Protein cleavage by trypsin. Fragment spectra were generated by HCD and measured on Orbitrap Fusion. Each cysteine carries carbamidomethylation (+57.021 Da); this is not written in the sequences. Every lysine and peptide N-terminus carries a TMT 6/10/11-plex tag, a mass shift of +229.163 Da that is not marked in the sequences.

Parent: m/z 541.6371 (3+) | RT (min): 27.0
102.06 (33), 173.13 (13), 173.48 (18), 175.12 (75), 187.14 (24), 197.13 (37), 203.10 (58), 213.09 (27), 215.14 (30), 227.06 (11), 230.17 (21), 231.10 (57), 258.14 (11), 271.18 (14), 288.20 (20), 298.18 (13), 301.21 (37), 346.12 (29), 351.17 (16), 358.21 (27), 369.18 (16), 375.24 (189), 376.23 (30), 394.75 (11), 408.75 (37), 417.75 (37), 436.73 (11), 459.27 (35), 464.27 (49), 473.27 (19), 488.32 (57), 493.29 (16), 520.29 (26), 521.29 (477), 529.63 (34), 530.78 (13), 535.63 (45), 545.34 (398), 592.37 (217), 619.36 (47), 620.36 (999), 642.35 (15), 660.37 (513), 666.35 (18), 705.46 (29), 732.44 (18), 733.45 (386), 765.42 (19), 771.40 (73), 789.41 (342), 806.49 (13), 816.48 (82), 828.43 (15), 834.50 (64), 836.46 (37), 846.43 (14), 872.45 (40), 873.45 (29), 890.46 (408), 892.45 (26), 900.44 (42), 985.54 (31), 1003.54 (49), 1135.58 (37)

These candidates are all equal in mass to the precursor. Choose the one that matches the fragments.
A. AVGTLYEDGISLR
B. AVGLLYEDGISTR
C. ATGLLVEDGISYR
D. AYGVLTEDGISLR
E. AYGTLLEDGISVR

Selected: D, AYGVLTEDGISLR.

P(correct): 99%
Fragment annotation: 102.06 -> imm E, 175.12 -> y1, 187.14 -> int. LT-CO, 197.13 -> int. LT-H2O, 203.10 -> int. TE-CO, 213.09 -> int. TE-H2O, 215.14 -> int. LT, 230.17 -> intact tag, 231.10 -> int. TE, 258.14 -> int. GIS, 271.18 -> y2-NH3, 288.20 -> y2, 301.21 -> b1, 346.12 -> int. TED, 358.21 -> y3-NH3, 375.24 -> y3, 436.73 -> y8-H2O²⁺, 464.27 -> b2, 488.32 -> y4, 521.29 -> b3, 535.63 -> parent-H2O³⁺, 545.34 -> y5, 592.37 -> a4, 620.36 -> b4, 642.35 -> y6-H2O, 660.37 -> y6, 733.45 -> b5, 771.40 -> y7-H2O, 789.41 -> y7, 816.48 -> b6-H2O, 834.50 -> b6, 872.45 -> y8-H2O, 890.46 -> y8, 985.54 -> y9-H2O, 1003.54 -> y9, 1135.58 -> b9